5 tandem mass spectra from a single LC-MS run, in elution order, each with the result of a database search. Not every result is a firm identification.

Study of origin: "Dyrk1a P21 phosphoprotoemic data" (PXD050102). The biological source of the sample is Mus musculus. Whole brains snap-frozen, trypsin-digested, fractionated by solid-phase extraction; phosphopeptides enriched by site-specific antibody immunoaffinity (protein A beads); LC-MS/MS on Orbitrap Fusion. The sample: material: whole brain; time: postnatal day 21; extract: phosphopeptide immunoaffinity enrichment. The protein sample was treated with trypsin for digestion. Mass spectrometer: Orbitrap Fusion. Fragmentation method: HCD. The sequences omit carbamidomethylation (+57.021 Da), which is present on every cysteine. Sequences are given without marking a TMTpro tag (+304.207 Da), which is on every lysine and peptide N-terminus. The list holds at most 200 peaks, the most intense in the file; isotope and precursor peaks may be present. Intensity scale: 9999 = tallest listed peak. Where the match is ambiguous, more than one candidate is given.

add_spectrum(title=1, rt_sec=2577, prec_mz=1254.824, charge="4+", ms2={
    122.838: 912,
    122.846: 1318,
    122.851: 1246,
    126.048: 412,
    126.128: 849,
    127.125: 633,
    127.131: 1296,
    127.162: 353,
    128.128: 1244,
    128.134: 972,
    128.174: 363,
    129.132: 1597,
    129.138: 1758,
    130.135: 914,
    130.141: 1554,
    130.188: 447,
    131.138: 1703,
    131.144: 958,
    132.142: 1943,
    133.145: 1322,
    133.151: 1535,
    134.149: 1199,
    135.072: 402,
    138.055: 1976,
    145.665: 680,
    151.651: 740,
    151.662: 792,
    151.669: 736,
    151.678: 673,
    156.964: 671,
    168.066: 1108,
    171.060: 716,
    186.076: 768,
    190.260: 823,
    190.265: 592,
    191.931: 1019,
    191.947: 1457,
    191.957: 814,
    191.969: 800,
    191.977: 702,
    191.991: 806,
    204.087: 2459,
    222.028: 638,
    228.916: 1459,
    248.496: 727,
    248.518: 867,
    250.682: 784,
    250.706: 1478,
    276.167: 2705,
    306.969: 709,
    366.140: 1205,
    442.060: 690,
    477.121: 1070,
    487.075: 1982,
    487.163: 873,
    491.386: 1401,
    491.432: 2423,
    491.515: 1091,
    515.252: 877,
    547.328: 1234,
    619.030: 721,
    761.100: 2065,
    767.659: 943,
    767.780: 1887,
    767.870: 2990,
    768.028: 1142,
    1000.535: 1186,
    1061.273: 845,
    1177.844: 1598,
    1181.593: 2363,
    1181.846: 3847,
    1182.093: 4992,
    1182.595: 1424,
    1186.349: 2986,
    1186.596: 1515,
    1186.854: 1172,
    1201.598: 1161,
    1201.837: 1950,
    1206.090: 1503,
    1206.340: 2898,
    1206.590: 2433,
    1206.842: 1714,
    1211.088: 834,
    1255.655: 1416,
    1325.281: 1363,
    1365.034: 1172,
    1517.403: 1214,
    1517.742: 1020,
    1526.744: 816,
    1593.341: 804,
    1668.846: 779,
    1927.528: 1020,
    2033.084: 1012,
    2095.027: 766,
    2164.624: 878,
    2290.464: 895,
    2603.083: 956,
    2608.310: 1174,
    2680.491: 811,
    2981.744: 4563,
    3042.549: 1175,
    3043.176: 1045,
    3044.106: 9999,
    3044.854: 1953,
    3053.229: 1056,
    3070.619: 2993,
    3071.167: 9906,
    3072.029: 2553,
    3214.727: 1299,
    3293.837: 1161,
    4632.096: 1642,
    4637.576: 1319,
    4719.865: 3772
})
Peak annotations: -
Best match: no confident match

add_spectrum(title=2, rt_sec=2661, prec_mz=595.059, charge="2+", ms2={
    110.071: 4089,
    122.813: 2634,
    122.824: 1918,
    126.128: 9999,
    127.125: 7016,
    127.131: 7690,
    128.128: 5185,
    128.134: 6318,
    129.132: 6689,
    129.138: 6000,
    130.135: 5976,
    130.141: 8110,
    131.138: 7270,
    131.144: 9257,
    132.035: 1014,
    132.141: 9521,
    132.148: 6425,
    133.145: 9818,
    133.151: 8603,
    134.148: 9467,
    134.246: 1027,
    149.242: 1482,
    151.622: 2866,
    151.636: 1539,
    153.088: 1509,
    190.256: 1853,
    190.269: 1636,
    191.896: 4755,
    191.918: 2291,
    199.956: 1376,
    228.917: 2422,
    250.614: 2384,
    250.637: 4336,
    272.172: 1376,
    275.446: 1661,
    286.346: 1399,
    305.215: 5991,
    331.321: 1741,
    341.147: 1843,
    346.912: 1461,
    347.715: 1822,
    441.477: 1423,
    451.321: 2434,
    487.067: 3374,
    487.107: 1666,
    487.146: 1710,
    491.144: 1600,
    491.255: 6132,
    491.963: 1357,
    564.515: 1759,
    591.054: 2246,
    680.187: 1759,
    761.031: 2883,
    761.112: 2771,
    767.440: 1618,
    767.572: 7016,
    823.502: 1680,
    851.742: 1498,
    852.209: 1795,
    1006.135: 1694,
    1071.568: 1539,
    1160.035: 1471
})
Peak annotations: -
Best match: none found

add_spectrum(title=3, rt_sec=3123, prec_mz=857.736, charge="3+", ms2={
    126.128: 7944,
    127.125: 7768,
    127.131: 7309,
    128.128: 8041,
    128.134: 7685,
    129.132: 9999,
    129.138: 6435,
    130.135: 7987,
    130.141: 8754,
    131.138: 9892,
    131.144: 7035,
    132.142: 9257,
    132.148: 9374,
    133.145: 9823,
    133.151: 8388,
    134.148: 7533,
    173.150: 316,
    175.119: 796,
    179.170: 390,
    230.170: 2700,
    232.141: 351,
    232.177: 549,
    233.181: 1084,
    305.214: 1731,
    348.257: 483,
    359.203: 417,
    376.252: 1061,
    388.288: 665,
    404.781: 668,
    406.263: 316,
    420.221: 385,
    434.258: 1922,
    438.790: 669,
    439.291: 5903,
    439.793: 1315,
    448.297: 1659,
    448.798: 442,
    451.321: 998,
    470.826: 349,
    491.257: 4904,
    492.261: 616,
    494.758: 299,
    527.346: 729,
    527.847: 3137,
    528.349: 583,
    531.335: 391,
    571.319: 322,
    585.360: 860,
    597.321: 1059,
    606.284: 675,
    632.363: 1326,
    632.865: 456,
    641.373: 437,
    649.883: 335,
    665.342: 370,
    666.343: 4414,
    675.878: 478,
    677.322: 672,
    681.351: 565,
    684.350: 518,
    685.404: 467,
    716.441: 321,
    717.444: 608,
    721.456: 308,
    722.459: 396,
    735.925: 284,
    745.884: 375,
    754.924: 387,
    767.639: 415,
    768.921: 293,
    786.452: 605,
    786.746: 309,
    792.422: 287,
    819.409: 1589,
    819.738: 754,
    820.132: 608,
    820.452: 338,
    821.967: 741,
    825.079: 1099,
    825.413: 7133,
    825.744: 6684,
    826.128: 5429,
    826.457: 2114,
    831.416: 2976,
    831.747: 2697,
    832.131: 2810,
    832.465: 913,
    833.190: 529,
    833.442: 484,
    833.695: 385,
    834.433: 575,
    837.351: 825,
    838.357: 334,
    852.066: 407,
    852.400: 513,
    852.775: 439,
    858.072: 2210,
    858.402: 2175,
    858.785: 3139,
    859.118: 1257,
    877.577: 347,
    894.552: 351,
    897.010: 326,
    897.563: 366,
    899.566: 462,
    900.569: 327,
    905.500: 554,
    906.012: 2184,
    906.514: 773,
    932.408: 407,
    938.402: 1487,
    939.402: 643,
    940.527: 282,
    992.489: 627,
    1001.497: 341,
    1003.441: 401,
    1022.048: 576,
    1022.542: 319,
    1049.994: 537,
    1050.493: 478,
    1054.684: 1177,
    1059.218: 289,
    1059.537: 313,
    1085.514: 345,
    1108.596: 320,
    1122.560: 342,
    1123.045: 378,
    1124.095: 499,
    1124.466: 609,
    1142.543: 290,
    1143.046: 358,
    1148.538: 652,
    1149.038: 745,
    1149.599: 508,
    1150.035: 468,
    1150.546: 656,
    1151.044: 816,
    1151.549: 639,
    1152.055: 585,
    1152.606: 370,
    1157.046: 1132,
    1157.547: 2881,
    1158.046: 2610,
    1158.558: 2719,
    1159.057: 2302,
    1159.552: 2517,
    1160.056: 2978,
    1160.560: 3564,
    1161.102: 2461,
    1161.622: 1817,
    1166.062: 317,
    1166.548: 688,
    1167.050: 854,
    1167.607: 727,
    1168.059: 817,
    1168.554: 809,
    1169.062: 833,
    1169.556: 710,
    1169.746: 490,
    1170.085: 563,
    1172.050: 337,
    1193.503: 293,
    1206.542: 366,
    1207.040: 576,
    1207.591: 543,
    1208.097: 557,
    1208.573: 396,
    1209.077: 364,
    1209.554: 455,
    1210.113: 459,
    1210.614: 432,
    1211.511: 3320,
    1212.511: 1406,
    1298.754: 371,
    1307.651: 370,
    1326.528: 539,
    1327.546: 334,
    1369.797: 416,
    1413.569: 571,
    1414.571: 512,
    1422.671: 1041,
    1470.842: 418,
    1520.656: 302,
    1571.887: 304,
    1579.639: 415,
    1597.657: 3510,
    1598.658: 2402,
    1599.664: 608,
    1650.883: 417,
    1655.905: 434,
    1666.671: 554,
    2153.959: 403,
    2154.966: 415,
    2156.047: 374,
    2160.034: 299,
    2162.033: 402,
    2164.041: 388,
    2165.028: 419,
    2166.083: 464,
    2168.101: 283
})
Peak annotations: -
Best match: no peptide assigned

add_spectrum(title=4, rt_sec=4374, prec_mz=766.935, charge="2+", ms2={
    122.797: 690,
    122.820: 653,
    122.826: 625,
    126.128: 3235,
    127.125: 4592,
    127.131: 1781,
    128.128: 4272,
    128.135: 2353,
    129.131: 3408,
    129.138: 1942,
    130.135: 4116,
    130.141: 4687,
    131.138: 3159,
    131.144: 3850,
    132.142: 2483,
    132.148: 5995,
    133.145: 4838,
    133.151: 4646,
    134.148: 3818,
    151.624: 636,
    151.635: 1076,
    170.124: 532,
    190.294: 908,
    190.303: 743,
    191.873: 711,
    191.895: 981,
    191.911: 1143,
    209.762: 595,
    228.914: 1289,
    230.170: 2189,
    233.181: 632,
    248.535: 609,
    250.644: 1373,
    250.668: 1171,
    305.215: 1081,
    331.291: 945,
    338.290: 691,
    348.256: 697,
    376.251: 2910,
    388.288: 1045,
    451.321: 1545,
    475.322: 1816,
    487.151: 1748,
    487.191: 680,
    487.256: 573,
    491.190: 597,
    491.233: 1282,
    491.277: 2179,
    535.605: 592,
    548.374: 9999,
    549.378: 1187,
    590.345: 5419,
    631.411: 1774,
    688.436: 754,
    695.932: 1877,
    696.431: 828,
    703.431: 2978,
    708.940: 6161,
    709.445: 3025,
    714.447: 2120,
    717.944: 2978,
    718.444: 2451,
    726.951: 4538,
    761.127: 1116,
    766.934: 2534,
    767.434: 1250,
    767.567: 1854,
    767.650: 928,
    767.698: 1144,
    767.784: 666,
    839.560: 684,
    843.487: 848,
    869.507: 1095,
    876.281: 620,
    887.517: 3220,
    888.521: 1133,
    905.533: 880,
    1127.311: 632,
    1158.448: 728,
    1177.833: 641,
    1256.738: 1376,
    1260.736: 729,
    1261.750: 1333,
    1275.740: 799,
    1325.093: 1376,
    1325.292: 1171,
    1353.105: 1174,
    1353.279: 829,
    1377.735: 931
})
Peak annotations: 126.128 [tag reporter] | 127.125 [tag reporter] | 127.131 [tag reporter] | 128.128 [tag reporter] | 128.135 [tag reporter] | 129.131 [tag reporter] | 129.138 [tag reporter] | 130.135 [tag reporter] | 130.141 [tag reporter] | 131.138 [tag reporter] | 131.144 [tag reporter] | 132.142 [tag reporter] | 132.148 [tag reporter] | 133.145 [tag reporter] | 133.151 [tag reporter] | 134.148 [tag reporter] | 305.215 [whole tag] | 348.256 [a1] | 376.251 [b1] | 451.321 [y1] | 475.322 [b2] | 548.374 [y2] | 549.378 [y2+i] | 590.345 [b3] | 631.411 [y3-H3PO4] | 703.431 [b4] | 717.944 [precursor-H3PO4^2] | 718.444 [precursor-H3PO4^2+i] | 766.934 [precursor^2] | 767.434 [precursor^2+i] | 887.517 [b6-H3PO4] | 888.521 [b6-H3PO4+i]
Best match: AVDITT[Phospho]PK, more likely than not, 80% / anything else, less likely, 20%

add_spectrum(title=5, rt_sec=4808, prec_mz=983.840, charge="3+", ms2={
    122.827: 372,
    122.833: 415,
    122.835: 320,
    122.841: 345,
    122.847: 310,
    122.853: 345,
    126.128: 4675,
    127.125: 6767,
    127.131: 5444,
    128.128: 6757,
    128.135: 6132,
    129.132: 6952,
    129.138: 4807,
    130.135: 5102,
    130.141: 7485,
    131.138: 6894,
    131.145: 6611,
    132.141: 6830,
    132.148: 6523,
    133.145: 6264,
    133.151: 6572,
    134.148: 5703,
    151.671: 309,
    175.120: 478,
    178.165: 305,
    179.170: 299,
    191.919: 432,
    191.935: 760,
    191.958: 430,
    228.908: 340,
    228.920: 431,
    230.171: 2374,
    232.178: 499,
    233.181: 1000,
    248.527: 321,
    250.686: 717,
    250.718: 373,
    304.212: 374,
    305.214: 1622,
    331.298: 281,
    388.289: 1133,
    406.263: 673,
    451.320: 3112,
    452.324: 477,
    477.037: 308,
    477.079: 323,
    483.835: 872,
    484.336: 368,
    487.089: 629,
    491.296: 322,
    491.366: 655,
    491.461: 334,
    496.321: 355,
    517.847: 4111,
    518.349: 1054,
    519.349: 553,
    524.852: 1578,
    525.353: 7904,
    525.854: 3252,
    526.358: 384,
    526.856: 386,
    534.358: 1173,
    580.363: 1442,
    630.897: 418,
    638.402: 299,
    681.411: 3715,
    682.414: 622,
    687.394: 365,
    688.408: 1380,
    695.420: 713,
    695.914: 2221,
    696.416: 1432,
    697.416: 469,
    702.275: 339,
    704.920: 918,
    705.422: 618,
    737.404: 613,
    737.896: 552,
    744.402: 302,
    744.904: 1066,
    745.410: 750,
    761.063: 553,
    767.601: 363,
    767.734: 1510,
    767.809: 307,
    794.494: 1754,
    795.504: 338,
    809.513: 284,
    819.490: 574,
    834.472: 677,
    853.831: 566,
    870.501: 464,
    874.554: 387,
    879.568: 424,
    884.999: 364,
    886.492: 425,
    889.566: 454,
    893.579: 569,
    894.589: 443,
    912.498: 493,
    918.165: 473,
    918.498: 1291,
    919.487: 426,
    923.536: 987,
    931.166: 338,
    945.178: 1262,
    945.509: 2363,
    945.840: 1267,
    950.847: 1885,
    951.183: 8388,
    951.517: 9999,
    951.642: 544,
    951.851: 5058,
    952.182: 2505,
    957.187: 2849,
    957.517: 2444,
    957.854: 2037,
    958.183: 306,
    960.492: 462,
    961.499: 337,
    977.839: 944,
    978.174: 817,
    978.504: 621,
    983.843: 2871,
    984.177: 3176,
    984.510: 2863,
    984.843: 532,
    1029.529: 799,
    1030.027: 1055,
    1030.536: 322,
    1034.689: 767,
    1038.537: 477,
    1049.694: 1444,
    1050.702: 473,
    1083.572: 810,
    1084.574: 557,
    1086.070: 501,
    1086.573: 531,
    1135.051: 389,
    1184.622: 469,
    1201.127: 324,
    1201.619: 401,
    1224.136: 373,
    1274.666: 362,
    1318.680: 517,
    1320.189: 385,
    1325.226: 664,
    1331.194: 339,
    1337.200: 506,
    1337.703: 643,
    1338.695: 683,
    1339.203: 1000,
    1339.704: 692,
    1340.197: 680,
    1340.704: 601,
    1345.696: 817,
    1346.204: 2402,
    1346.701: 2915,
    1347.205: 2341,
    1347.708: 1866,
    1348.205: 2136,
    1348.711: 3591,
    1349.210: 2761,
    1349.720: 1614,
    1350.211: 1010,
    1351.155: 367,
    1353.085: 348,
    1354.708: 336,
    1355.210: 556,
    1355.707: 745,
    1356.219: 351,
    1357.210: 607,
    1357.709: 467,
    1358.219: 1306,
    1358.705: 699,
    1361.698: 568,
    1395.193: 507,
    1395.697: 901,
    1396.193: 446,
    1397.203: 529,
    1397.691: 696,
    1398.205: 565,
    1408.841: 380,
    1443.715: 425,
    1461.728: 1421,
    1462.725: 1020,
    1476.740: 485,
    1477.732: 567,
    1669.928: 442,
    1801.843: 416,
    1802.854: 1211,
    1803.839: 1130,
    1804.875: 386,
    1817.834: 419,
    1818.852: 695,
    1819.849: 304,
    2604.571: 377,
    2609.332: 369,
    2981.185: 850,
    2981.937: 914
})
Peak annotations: 126.128 [tag reporter] | 127.125 [tag reporter] | 127.131 [tag reporter] | 128.128 [tag reporter] | 128.135 [tag reporter] | 129.132 [tag reporter] | 129.138 [tag reporter] | 130.135 [tag reporter] | 130.141 [tag reporter] | 131.138 [tag reporter] | 131.145 [tag reporter] | 132.141 [tag reporter] | 132.148 [tag reporter] | 133.145 [tag reporter] | 133.151 [tag reporter] | 134.148 [tag reporter] | 305.214 [whole tag] | 451.320 [y1] | 452.324 [y1+i] | 525.353 [b4^2] | 525.854 [b4^2+i] | 526.358 [b4^2+2i] | 526.856 [b4^2+3i] | 580.363 [y2] | 681.411 [y3] | 682.414 [y3+i] | 737.404 [b7^2] | 951.183 [precursor-H3PO4^3] | 951.517 [precursor-H3PO4^3+i] | 951.851 [precursor-H3PO4^3+2i] | 952.182 [precursor-H3PO4^3+3i] | 977.839 [precursor-H2O^3] | 978.174 [precursor-H2O^3+i] | 978.504 [precursor-H2O^3+2i] | 983.843 [precursor^3] | 984.177 [precursor^3+i] | 984.510 [precursor^3+2i] | 984.843 [precursor^3+3i] | 1049.694 [b4] | 1050.702 [b4+i] | 1086.070 [b13-H3PO4^2] | 1086.573 [b13-H3PO4^2+i] | 1135.051 [b13^2] | 1802.854 [y12-H3PO4]
Best match: AKLQT[Phospho]GWS[Phospho]VHTYQTEK, less likely, 10% / AKLQT[Phospho]GWSVHT[Phospho]YQTEK, less likely, 5% / AKLQTGWS[Phospho]VHT[Phospho]YQTEK, less likely, 5% / AKLQT[Phospho]GWSVHTY[Phospho]QTEK, less likely, 5% / anything else, more likely than not, 75%
The peaks do not settle the modification site.